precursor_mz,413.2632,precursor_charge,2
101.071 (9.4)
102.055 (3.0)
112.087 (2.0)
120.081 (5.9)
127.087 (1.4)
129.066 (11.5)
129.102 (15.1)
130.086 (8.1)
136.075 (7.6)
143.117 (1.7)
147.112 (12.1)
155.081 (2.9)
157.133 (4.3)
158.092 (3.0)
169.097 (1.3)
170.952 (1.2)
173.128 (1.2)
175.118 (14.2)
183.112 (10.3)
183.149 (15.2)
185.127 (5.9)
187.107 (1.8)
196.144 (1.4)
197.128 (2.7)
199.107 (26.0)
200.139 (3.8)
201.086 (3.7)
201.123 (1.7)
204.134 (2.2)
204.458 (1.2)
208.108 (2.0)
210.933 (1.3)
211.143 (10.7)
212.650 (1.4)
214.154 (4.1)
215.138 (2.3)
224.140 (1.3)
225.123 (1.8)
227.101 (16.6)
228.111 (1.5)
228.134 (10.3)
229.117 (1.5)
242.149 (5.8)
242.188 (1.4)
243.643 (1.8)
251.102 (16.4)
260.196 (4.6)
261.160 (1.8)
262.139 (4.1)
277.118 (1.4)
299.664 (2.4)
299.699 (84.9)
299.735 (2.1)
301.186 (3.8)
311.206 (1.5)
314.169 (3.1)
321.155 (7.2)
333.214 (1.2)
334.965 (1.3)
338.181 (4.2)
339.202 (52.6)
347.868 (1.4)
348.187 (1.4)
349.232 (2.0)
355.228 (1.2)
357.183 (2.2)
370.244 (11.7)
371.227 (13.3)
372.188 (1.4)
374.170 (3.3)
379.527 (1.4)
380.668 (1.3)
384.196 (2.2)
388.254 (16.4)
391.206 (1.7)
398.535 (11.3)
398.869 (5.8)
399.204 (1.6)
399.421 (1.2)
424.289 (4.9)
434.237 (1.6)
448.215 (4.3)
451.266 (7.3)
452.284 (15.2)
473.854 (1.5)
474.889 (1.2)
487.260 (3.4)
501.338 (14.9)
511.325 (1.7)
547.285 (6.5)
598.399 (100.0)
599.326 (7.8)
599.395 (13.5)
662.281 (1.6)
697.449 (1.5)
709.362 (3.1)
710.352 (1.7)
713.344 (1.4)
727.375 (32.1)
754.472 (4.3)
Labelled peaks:
101.071 a2+
129.066 b2+
129.102 y1-H2O+
130.086 y1-NH3+
147.112 y1+
200.139 a3+
228.134 b3+
242.188 y2-H2O+
260.196 y2+
299.699 y5++
339.202 int PIQ
349.232 y6++
370.244 y3-H2O+
371.227 y3-NH3+
388.254 y3+
452.284 int PIQI
501.338 y4+
754.472 y7+
Ranking:
1) AGVPIQIK (high)
Modified residues: none; Chemical formula: C38H68N10O10; Monoisotopic mass: 824.5120 Da; Mass error: -0.2 ppm; Matched intensity: 39%; Backbone bonds with an ion: 7 of 7; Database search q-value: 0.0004; Measured neutral mass: 824.512 Da; Residues whose order the peaks leave open: none

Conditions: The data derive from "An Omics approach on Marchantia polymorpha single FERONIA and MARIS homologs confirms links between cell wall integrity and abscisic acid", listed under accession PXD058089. Material from Marchantia polymorpha was analysed. Experimental condition: run type: fraction series; material: thallus with rhizoids; pooled conditions: Tak-1, Tak-2, Mpfer-1, Mpmri-1; extract: strong cation exchange fractionation; fraction: SCX fraction 5. The protein sample was treated with trypsin for digestion. Spectra were recorded on Q Exactive Plus using HCD fragmentation.